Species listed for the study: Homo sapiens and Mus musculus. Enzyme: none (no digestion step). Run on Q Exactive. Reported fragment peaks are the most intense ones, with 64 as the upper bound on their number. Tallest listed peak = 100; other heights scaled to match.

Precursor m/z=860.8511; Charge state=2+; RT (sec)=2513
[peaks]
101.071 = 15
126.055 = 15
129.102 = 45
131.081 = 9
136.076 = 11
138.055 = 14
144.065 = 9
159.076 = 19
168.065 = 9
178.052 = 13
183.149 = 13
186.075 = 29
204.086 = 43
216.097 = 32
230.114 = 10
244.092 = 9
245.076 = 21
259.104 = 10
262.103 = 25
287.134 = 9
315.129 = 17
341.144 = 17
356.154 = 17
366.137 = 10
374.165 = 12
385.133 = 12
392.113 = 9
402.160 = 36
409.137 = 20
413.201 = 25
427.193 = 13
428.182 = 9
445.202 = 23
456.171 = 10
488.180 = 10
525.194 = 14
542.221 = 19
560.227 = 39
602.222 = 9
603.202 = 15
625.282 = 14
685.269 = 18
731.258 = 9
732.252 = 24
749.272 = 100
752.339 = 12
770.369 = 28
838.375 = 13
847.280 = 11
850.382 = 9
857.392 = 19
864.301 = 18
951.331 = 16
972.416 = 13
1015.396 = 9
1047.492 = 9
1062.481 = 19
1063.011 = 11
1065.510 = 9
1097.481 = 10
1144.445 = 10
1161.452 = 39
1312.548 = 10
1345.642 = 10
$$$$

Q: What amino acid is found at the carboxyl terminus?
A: Glutamate, written E.

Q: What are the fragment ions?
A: {"262.103": "y2 +NE", "409.137": "y3 +M[Oxidation]", "749.272": "y6 +PDQ", "864.301": "y7 +D", "951.331": "y8 +S", "1161.452": "y10 +PL", "159.076": "b2 +SA", "374.165": "b4 +SQ", "445.202": "b5 +A", "560.227": "b6 +D", "770.369": "b8 +PL", "857.392": "b9 +S", "972.416": "b10 +D", "1312.548": "b13 +PDQ", "244.092": "y2-H2O", "245.076": "y2-NH3", "392.113": "y3-NH3", "731.258": "y6-H2O", "732.252": "y6-NH3", "847.280": "y7-NH3", "1144.445": "y10-NH3", "356.154": "b4-H2O", "427.193": "b5-H2O", "428.182": "b5-NH3", "542.221": "b6-H2O", "131.081": "a2", "216.097": "int(SQ)", "287.134": "int(ASQ)", "315.129": "int(QAD)", "341.144": "int(PDQ)", "402.160": "int(SQAD)", "413.201": "int(DPLS)", "456.171": "int(DPDQ)", "488.180": "int(PDQM[Oxidation])", "602.222": "int(PDQM[Oxidation]N)", "625.282": "int(PLSDPD)", "101.071": "Q immonium"}

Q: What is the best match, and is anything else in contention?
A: SASQADPLSDPDQM[Oxidation]NE
P(correct): 0.99
Other possibilities: none

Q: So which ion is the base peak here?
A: The ion observed at m/z 749.272 is y6. It represents the last 6 residues (PDQMNE), charge 1+.

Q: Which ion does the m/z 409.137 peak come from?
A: m/z 409.137 is y3: the last 3 residues (MNE), charge 1+.

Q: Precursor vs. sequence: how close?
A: Taking 860.8520 as the calculated m/z, the error equals -1.0 ppm.